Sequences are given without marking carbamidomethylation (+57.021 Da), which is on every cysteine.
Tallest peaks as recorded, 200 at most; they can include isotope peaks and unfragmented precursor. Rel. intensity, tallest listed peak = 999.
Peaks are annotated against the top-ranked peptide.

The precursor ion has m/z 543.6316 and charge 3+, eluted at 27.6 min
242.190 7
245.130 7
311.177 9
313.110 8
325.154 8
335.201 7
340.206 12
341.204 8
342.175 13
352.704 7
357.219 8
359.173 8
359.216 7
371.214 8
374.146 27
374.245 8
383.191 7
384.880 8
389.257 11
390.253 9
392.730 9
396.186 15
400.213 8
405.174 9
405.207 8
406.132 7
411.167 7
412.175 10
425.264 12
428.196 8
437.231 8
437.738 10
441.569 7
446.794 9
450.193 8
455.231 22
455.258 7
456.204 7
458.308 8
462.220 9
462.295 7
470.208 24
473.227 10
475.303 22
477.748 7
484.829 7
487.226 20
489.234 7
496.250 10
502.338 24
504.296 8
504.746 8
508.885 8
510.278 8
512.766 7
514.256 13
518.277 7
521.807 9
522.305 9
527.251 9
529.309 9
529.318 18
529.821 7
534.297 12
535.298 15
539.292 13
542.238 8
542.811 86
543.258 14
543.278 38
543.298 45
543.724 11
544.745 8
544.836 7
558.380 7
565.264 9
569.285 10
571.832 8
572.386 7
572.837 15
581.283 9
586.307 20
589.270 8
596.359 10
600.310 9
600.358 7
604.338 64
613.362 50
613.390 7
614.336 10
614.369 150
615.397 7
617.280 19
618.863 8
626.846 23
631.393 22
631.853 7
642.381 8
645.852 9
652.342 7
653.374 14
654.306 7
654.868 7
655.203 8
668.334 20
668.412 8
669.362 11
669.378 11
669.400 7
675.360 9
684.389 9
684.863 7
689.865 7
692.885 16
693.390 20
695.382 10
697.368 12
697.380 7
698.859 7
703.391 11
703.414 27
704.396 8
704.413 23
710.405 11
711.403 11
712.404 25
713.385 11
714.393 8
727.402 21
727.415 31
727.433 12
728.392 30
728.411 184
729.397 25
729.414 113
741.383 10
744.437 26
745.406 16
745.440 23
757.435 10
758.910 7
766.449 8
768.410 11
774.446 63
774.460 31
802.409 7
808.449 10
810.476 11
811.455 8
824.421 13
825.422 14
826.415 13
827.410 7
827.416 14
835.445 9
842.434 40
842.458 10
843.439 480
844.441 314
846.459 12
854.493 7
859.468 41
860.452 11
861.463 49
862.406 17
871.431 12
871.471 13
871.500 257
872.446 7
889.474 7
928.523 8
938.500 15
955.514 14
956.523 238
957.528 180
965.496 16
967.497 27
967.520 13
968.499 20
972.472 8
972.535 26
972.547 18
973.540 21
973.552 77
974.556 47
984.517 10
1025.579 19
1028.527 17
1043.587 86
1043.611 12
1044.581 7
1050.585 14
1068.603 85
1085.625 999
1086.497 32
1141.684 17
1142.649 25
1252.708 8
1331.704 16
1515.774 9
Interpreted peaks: 374.245 y3 +AKR; 475.303 y4 +T; 604.338 y5 +E; 703.414 y6 +V; 774.446 y7 +A; 871.500 y8 +P; 972.547 y9 +T; 1043.587 y10 +A; 522.305 y10++; 1142.649 y11 +V; 571.832 y11++; 692.885 y13++ +NQ; 1515.774 y14 +M; 245.130 b2 +LM; 359.173 b3 +N; 487.226 b4 +Q; 586.307 b5 +V; 357.219 y3-NH3; 757.435 y7-NH3; 955.514 y9-NH3; 1025.579 y10-H2O; 1252.708 y12-H2O; 626.846 y12-H2O++; 470.208 b4-NH3; 569.285 b5-NH3; 693.390 y13++ M+1; 704.413 y6 M+1
Peptide: LMNQVATPAVETAKR
P(correct): 0.99
PTMs: none | Calculated monoisotopic mass: 1627.8716 Da | Precursor mass error: +0.9 ppm | Matched intensity: 14% | Bond coverage: 12 of 14 | Precursor neutral mass: 1627.873 Da | Stretches of unproven order: A13-R15

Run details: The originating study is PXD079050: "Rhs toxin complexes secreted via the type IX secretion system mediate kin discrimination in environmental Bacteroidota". Origin (species): Chryseobacterium nematophagum. Recorded for this sample: material: culture supernatant (secreted proteins); genotype: wild type; time: overnight culture; extract: TCA precipitation. Enzyme used for proteolysis: trypsin. The instrument used was timsTOF HT.